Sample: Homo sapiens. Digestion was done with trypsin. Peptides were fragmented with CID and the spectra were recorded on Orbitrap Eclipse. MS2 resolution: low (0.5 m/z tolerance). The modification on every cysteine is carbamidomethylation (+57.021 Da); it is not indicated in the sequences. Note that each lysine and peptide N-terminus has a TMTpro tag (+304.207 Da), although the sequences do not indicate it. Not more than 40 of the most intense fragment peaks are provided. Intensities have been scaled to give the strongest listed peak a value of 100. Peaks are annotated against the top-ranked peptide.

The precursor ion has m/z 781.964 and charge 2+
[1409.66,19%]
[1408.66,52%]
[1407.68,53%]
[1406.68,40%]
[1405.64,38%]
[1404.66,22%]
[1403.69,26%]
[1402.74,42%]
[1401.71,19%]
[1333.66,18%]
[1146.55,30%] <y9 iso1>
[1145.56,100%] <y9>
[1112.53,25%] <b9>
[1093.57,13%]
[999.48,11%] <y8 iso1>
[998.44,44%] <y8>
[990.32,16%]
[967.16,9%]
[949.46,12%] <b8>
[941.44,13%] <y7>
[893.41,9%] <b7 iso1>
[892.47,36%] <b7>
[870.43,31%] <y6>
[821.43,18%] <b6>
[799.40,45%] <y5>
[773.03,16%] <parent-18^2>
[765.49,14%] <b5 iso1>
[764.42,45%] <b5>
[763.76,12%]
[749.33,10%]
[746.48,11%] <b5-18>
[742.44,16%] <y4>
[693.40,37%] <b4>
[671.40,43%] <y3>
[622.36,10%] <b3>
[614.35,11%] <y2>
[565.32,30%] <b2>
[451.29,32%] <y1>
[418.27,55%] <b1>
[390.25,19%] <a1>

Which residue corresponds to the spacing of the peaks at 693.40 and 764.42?
For a gap of 71.02, the match is alanine (A), with residue mass 71.04.

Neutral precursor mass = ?
Applying (m/z − 1.00728) × 2 yields 1561.913 Da.

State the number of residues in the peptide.
10 residues long.

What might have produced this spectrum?
IFGAAGAGYK [0.99]

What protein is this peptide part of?
Inositol polyphosphate 1-phosphatase (INPP1, P49441), residues 284 to 293.

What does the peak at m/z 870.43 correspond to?
The ion at m/z 870.43 is y6, corresponding to the last 6 residues (AGAGYK), charge 1+.

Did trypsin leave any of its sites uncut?
There are none.